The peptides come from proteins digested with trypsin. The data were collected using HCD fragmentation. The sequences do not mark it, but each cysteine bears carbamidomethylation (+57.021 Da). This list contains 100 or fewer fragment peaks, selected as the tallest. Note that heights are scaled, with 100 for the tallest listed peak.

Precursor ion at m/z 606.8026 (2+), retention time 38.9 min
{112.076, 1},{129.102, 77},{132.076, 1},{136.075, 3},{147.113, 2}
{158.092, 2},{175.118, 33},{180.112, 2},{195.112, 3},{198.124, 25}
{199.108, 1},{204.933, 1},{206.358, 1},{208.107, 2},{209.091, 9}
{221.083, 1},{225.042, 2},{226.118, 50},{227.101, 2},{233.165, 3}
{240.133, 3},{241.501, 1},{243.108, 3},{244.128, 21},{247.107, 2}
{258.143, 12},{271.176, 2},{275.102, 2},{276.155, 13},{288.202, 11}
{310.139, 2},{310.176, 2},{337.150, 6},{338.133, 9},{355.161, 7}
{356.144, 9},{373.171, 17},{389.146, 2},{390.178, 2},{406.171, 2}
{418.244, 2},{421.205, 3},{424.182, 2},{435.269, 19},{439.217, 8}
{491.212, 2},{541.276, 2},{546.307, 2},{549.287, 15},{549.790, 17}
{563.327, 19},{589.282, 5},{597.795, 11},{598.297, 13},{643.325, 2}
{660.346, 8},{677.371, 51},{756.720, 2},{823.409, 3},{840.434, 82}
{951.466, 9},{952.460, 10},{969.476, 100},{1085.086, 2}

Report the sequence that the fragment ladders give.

At charge 2+, a precursor m/z of 606.8026 gives a neutral mass of 1211.591 Da.

Reading the y ions from the C-terminus, with water plus a proton (19.018) as the start:
y1 175.118: +156.100 = R
y2 288.202: +113.084 = L/I
y3 435.269: +147.067 = F
y4 563.327: +128.058 = Q
y5 677.371: +114.044 = N
y6 840.434: +163.063 = Y
y7 969.476: +129.042 = E
Taking the last y ion from MH+ leaves 243.12 = a mass that would fit D + K, or R + S

b ions read from the N-terminal end; the starting point is a proton (1.007):
b2 244.128: +243.121 = a mass that would fit D + K, or G + W, or R + S
b3 373.171: +129.043 = E

Combined: <gap 243.121>EYNQFLR. These steps give only the mass of each gap. L = Leu or Ile.

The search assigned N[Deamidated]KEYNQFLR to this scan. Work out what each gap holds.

243.121: N[Deamidated]K, 243.122 by calculation
Whole peptide: calculated 1211.593 Da, measured 1211.591.

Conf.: 0.99
Peak annotations: imm Y = 136.08, y1-NH3 = 158.09, y1 = 175.12, b2-H2O = 226.12, b2-NH3 = 227.10, internal KE-H2O = 240.13, internal NQ = 243.11, b2 = 244.13, internal KE = 258.14, y2-NH3 = 271.18, y2 = 288.20, b3-H2O = 355.16, b3-NH3 = 356.14, b3 = 373.17, internal NQF = 390.18, internal YNQ = 406.17, y3-NH3 = 418.24, internal KEY = 421.21, y3 = 435.27, y4-NH3 = 546.31, y8²⁺ = 549.29, y8²⁺ 13C = 549.79, y4 = 563.33, parent-H2O²⁺ = 597.80, parent-H2O²⁺ 13C = 598.30, y5-NH3 = 660.35, y5 = 677.37, y6-NH3 = 823.41, y6 = 840.43, y7-H2O = 951.47, y7 = 969.48